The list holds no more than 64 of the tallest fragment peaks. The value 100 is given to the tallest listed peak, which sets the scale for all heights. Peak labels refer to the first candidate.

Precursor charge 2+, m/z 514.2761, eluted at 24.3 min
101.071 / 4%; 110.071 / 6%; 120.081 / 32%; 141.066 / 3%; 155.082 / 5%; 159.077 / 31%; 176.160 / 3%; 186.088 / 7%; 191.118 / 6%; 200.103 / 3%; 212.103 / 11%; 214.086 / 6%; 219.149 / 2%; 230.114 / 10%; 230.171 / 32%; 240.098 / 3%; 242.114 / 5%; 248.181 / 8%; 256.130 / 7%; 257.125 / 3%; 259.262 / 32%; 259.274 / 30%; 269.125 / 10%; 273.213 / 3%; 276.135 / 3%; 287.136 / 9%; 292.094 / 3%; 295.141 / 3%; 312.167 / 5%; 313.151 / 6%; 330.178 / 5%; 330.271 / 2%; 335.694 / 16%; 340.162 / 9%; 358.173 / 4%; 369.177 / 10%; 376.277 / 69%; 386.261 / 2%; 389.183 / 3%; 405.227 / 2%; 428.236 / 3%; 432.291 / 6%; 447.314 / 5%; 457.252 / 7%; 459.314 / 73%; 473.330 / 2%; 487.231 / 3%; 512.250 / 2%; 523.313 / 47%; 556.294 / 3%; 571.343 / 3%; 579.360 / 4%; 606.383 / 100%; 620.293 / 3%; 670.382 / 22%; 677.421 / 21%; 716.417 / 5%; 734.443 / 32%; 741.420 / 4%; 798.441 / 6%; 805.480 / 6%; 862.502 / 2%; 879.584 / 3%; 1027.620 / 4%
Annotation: 120.08 (imm(F)), 141.07 (b2-H2O), 159.08 (b2), 186.09 (internal GAG), 200.10 (internal AGA), 212.10 (b3-H2O), 230.11 (b3), 230.17 (whole tag), 257.13 (internal GAGA), 269.13 (b4-H2O), 276.14 (internal GAF), 287.14 (b4), 330.18 (a5), 340.16 (b5-H2O), 358.17 (b5), 376.28 (y1), 459.31 (y2-CH4SO), 487.23 (b6-H2O), 523.31 (y2), 606.38 (y3-CH4SO), 670.38 (y3), 677.42 (y4-CH4SO), 734.44 (y5-CH4SO), 741.42 (y4), 798.44 (y5), 805.48 (y6-CH4SO), 862.50 (y7-CH4SO)
Possible peptides:
1. TGAGAFM[Oxidation]K[TMT6plex] (very high)
Precursor mass error: +0.5 ppm
Share of listed intensity explained: 71%
Backbone bonds with an ion: 6 of 7
Protein: Pyrimidine-nucleoside phosphorylase (pdp, P39142)
Position in protein: 202-209
Measured neutral mass: 1026.538 Da
Order not shown by the fragments: T1-G2

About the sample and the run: The material is from Bacillus subtilis PY79. The peptides result from digestion with trypsin. Instrument = Orbitrap Fusion.